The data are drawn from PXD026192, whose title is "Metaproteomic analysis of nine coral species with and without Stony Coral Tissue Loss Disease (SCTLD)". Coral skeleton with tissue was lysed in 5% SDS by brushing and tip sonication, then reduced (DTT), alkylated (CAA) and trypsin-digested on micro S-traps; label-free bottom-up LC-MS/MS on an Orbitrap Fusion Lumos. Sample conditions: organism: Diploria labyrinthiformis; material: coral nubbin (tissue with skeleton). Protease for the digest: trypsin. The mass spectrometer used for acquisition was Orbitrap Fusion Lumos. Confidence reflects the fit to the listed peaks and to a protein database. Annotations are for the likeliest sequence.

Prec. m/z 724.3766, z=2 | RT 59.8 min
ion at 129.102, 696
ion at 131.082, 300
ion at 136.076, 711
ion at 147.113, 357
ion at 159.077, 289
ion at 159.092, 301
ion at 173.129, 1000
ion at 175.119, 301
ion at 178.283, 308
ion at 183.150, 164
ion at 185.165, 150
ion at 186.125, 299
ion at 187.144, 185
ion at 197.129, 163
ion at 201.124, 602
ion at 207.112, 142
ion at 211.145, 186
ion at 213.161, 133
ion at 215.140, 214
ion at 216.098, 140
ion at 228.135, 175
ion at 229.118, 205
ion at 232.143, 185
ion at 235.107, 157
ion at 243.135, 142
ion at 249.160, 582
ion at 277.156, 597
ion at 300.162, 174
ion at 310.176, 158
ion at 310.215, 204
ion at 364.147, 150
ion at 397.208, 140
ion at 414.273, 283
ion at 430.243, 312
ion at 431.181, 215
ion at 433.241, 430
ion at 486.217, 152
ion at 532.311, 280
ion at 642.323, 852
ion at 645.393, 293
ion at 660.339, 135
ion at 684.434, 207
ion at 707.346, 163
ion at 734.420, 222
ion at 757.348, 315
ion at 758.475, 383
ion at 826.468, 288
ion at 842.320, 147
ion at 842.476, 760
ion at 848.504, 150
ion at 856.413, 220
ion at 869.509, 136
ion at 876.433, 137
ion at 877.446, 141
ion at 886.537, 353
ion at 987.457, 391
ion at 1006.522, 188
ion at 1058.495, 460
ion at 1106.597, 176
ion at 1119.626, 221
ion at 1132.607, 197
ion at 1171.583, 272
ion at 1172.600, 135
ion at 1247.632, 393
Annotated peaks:
ion	m/z
y6	642.32
imm(Y)	136.08
b2	277.16
a2	249.16
y10	1058.50
y9	987.46
y7	757.35
y4	430.24
y1	175.12
y11	1171.58
y8	856.41
Match: YLIAMVDPDAPSR (fairly high)
Formula: C64H102N16O20S; Calculated monoisotopic mass: 1446.7177 Da; Precursor error: +14.5 ppm; Matched intensity: 27%; Bond coverage: 8 of 12; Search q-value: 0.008; Observed mass: 1446.739 Da; Residues the ladder does not order: Y1-L2, P8-D9, A10-S12